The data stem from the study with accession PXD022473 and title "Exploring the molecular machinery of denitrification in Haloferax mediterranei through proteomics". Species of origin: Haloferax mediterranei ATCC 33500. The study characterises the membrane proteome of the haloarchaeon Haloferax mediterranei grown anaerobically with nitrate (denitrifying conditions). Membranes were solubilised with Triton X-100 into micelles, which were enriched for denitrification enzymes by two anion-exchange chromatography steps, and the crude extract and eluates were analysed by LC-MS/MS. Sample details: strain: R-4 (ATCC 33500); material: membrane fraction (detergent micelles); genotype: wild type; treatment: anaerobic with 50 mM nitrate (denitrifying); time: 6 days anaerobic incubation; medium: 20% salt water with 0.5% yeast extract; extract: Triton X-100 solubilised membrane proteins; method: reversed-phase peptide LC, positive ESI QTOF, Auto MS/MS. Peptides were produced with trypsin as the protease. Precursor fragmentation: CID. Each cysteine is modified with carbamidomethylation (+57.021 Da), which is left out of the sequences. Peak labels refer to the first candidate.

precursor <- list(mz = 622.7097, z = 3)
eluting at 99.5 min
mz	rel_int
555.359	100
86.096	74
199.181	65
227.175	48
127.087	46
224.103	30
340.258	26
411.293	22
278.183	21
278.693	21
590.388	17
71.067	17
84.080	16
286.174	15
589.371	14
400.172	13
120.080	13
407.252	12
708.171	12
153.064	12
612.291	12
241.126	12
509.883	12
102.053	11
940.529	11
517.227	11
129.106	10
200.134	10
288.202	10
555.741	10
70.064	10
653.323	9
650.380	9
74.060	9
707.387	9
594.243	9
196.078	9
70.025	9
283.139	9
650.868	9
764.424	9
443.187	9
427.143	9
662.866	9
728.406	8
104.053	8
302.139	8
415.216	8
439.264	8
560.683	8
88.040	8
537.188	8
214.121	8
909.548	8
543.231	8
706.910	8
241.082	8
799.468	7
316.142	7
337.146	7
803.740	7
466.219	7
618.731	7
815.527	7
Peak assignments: {"70.064": "imm. P", "74.060": "imm. T", "86.096": "imm. L/I", "88.040": "imm. D", "102.053": "imm. E", "199.181": "a2", "227.175": "b2", "278.183": "y5^2+", "286.174": "ALT internal", "288.202": "y2", "340.258": "b3", "407.252": "y7^2+", "411.293": "b4", "415.216": "ALTE internal", "439.264": "K[Carbamyl]PAV internal", "555.359": "y5", "662.866": "y12-H2O^2+", "728.406": "y13^2+", "909.548": "y8-NH3", "940.529": "b9"}
Interpretation: LLLALTEADLSK[Carbamyl]PAVLR
Posterior probability: 40%
Precursor neutral mass: 1865.107 Da